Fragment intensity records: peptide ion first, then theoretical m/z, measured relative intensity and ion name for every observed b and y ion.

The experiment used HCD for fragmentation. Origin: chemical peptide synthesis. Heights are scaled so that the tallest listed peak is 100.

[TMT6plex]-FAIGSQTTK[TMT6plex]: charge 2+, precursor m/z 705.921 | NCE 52
376.28 17 y1
377.24 100 b1
448.28 53 b2
477.32 9 y2
561.36 8 b3
578.37 4 y3
618.38 7 b4
705.41 3 b5
706.43 2 y4
850.48 2 y6

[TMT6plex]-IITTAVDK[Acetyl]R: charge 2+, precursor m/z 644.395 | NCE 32
175.12 7 y1
343.25 22 b1
345.22 100 y2
456.34 11 b2
557.39 5 b3
630.36 2 y5
658.43 5 b4
729.47 6 b5
731.40 2 y6
828.54 4 b6
832.45 5 y7
943.57 29 b7
945.54 11 y8
1113.67 1 b8

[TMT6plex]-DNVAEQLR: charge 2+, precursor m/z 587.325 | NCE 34
175.12 74 y1
288.20 6 y2
345.20 100 b1
416.26 40 y3
459.24 17 b2
545.30 5 y4
558.31 37 b3
616.34 15 y5
629.35 42 b4
715.41 8 y6
758.39 44 b5
829.45 61 y7
886.45 34 b6
999.53 13 b7

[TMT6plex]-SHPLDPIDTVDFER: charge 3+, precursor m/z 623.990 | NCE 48
175.12 32 y1
226.12 2 y3 2+
227.63 8 b2 2+
276.16 3 b3 2+
304.16 3 y2
317.20 56 b1
332.70 1 b4 2+
390.22 10 b5 2+
451.23 33 y3
454.26 100 b2
566.26 5 y4
664.40 2 b4
665.33 2 y5
766.37 11 y6
779.42 4 b5
881.40 8 y7
994.48 1 y8
1091.54 4 y9